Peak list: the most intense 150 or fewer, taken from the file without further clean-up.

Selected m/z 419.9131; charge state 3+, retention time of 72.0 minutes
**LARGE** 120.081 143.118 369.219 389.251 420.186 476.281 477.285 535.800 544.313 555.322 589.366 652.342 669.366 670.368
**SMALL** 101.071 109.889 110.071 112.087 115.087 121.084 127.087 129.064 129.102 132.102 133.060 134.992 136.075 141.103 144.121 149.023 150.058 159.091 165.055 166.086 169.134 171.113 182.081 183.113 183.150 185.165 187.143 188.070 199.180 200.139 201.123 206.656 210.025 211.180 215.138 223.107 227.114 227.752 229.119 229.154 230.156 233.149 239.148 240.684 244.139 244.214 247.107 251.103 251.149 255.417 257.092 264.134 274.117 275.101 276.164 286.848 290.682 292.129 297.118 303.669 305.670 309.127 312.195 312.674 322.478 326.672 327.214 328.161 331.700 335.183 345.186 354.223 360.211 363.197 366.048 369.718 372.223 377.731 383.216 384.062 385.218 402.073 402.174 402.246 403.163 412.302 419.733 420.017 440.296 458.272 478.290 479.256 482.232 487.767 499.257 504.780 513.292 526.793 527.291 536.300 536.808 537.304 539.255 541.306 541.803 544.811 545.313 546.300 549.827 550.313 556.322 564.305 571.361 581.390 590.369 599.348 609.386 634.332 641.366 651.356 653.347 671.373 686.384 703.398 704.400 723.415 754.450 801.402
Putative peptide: GIRIDNLSRTL, probability 99%
Molecular formula: C53H96N18O17
Mass error: -2.1 ppm
Explained intensity: 58%
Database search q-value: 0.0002
Precursor neutral mass: 1256.717 Da
Residues the ladder does not order: G1-I2
Matched peaks: imm(R-NH3) at 112.087 | y1 at 132.102 | a2 at 143.118 | a2 13C at 144.121 | b2 at 171.113 | LS-H2O internal at 183.113 | LS internal at 201.123 | y2-H2O at 215.138 | ID internal at 229.119 | y2 at 233.149 | SR internal at 244.139 | b6-NH3++ at 326.672 | b3 at 327.214 | b6++ at 335.183 | SRT internal at 345.186 | y3-NH3 at 372.223 | b7-NH3++ at 383.216 | RID internal at 385.218 | y3 at 389.251 | a4 at 412.302 | b4 at 440.296 | y4-H2O at 458.272 | y4 at 476.281 | y4 13C at 477.285 | y4 13C2 at 478.290 | RIDN internal at 499.257 | b9-NH3++ at 504.780 | b9++ at 513.292 | y9-NH3++ at 535.800 | y9-NH3++ 13C at 536.300 | y9++ at 544.313 | y9++ 13C at 544.811 | y9++ 13C2 at 545.313 | b5 at 555.322 | b5 13C at 556.322 | y5-H2O at 571.361 | y5 at 589.366 | y5 13C at 590.369 | b6-H2O at 651.356 | b6-NH3 at 652.342 | b6-NH3 13C at 653.347 | b6 at 669.366 | b6 13C at 670.368 | b6 13C2 at 671.373 | y6-NH3 at 686.384 | y7-NH3 at 801.402

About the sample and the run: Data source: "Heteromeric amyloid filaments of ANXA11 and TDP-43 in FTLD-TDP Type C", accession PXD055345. Origin (species): Homo sapiens. Recorded for this sample: material: prefrontal cortex, sarkosyl-insoluble filament extract; clinical group: FTLD-TDP type C; extract: sarkosyl-insoluble, chymotrypsin digest; fraction: 1. enzyme=chymotrypsin. Spectra were acquired by HCD fragmentation; the instrument was Q Exactive Plus.